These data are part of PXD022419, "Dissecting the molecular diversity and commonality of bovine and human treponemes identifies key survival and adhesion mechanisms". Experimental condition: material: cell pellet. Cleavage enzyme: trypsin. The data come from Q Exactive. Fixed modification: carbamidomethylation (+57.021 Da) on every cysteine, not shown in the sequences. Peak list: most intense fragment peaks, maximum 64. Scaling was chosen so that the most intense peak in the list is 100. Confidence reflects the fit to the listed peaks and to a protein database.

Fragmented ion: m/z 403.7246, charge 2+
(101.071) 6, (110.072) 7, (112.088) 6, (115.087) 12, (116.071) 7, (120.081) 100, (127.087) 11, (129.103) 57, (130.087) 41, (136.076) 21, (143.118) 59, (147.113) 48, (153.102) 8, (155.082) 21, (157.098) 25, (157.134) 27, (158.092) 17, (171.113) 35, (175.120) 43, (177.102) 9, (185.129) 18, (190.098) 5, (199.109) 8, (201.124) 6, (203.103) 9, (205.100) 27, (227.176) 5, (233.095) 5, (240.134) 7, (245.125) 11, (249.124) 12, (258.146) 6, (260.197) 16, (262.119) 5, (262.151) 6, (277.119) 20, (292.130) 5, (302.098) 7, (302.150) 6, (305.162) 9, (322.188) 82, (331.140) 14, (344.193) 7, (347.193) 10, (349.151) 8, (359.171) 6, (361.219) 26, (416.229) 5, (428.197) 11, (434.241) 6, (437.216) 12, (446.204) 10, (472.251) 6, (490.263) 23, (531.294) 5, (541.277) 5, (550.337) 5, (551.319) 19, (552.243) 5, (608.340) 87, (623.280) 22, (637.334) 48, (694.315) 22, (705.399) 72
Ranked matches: {"TPGFGSIK": 0.99}
Chemical formula: C37H59N9O11; Monoisotopic mass: 805.4334 Da; Explained intensity: 43%; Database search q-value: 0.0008; Measured neutral mass: 805.435 Da
Peak annotations: 147.11 -> y1, 260.20 -> y2, 551.32 -> y5, 608.34 -> y6, 705.40 -> y7, 199.11 -> b2, 129.10 -> y1-H2O, 130.09 -> y1-NH3, 344.19 -> y7-H2O²⁺, 171.11 -> a2, 240.13 -> int. GSI-H2O, 258.15 -> int. GSI, 262.12 -> int. GFG, 292.13 -> int. FGS, 302.15 -> int. PGF, 349.15 -> int. GFGS, 359.17 -> int. PGFG, 446.20 -> int. PGFGS, 120.08 -> immonium F
Probable second peptide in the scan: LAADDFR (2+, m/z 404.21): 175.12 -> y1, 185.13 -> b2, 322.19 -> y2, 437.22 -> y3, 552.24 -> y4, 623.28 -> y5, 694.32 -> y6